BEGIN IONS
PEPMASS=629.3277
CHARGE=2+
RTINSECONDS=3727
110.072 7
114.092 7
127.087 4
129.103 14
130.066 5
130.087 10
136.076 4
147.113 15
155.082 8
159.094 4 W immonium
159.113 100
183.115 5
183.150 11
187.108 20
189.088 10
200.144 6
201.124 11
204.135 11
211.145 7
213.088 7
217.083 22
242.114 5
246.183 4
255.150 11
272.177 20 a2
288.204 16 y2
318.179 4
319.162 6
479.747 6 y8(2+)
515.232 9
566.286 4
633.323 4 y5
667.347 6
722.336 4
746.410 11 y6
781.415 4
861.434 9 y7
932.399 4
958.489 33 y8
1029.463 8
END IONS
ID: WLPDLETDIR, probability 99%
Bonds covered: 5 of 9 | Measured neutral mass: 1256.641 Da | Order not fixed by the main ion series: W1-L2, E6-D8, I9-R10

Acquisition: Organism: Saccharomyces cerevisiae. Experimental condition: material: mitochondria; method: Orbitrap Exploris 480, DDA positive mode. Proteolysis: trypsin.